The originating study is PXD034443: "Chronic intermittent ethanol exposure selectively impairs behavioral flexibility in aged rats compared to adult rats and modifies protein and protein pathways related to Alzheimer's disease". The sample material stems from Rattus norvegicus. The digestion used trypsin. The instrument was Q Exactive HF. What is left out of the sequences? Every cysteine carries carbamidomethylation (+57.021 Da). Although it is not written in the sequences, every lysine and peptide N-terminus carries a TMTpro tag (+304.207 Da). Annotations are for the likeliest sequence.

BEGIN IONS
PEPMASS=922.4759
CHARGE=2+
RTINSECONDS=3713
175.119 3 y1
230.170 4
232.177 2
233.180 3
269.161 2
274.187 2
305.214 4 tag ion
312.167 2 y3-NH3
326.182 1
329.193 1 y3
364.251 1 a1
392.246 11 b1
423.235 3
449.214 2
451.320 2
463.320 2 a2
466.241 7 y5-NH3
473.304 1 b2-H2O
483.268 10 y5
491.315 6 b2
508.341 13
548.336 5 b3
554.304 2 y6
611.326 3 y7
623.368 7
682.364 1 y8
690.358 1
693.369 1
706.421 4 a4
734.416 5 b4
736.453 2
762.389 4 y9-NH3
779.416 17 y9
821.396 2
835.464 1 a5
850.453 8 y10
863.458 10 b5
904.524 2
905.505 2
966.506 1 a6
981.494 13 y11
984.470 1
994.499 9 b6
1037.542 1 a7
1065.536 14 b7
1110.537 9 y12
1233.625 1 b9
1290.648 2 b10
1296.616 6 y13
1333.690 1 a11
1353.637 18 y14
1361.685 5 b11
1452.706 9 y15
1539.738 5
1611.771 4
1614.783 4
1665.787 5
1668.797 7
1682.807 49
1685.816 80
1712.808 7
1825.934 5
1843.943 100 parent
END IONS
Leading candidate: SVGWEMAPAGAPGPGR
How sure: 99%
Formula: C75[13C]7H127N21[15N]2O23S
Calculated monoisotopic mass: 1842.9371 Da
Mass error: +0.1 ppm
Intensity explained: 58%
Bonds covered: 13 of 15
Protein match: Immunoglobulin superfamily member 8 (Igsf8, A0A8I6ANQ3)
Species: Rattus norvegicus
Measured neutral mass: 1842.937 Da
Specificity: one end was not made by the enzyme
Order not fixed by the main ion series: P12-G13, P14-G15